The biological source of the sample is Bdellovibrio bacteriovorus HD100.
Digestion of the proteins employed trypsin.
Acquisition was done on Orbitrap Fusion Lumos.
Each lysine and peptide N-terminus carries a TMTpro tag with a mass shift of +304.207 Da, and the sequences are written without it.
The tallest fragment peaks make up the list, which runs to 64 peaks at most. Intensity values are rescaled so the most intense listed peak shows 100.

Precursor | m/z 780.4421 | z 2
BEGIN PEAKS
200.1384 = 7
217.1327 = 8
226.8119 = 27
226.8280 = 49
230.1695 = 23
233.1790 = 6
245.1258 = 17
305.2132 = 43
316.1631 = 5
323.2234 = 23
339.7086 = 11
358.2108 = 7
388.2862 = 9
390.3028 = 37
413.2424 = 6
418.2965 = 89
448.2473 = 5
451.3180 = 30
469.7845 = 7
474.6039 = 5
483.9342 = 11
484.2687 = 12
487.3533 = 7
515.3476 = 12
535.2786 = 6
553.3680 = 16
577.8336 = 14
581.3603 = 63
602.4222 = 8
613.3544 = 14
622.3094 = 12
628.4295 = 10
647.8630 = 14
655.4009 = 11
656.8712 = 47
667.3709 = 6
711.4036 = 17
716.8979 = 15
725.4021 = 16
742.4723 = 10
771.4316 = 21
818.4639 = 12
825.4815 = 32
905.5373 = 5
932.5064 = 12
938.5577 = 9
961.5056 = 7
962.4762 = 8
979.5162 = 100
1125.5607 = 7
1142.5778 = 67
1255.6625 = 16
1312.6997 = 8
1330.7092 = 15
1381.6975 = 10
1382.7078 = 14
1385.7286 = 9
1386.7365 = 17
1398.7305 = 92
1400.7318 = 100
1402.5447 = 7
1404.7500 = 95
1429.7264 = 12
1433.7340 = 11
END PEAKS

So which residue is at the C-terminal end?
R = arginine.

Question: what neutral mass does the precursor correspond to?
1558.870 Da; that is (m/z − 1.00728) times 2.

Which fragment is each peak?
245.1258 y2-NH3; 305.2132 tag ion; 358.2108 PFL internal; 390.3028 a1; 418.2965 b1; 448.2473 y4; 535.2786 y5; 553.3680 a2; 581.3603 b2; 622.3094 y6; 771.4316 parent-H2O++; 825.4815 b4; 938.5577 b5; 961.5056 y9-H2O; 962.4762 y9-NH3; 979.5162 y9; 1125.5607 y10-NH3; 1142.5778 y10; 1385.7286 b10

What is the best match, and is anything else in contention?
{"LYPFLSSSVSR": "firm"}

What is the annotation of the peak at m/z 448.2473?
The signal at m/z 448.2473 is annotated y4: the last 4 residues (SVSR), charge 1+.